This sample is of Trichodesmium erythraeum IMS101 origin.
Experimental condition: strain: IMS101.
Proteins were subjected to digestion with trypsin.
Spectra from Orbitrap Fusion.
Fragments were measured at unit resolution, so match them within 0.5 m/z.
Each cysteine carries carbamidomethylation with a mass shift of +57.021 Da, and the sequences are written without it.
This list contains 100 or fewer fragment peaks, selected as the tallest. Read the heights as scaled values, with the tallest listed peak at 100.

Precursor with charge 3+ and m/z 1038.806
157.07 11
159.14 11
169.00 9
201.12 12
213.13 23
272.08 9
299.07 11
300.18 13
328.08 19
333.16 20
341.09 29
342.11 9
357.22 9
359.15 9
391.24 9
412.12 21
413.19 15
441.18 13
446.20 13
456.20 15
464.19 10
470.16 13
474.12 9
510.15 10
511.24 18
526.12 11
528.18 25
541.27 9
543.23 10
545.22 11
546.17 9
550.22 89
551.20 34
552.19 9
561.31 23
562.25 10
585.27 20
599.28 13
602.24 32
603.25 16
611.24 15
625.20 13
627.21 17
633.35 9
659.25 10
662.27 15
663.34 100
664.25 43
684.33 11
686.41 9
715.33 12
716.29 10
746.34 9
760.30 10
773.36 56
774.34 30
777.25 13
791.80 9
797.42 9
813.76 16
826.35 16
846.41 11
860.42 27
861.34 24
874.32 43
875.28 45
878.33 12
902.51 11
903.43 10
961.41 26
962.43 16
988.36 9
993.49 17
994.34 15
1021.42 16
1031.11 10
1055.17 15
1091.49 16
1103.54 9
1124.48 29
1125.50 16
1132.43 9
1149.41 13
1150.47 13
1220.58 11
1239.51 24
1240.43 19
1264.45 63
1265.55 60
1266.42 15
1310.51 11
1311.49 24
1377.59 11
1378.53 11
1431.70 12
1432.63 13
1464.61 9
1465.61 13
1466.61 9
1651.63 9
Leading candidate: YRDDLPNFQDISPDQADYTSPDDLWK, probability 0.99
Mods: none
Formula: C138H196N34O49
Share of listed intensity explained: 52%
Cleavages seen: 19 of 25
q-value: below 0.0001
Protein's organism: Trichodesmium erythraeum
Observed mass: 3113.396 Da
Identified fragments: imm W (159.14), y2 (333.16), y3 (446.20), b8(2+) (511.24), y4-18 (543.23), b4 (550.22), b4 13C (551.20), y4 (561.31), y4 13C (562.25), y5-17 (659.25), b5 (663.34), b5 13C (664.25), b6 (760.30), y6 (773.36), y6 13C (774.34), y13(2+) (777.25), y14(2+) (826.35), a7 (846.41), y7 (860.42), b7 (874.32), y8 (961.41), y8 13C (962.43), a8 (993.49), b8 (1021.42), y9 (1124.48), y9 13C (1125.50), b9-17 (1132.43), b9 (1149.41), y10 (1239.51), y10 13C (1240.43), b10 (1264.45), b10 13C (1265.55), y11 (1310.51), b11 (1377.59), b11 13C (1378.53), b12 (1464.61)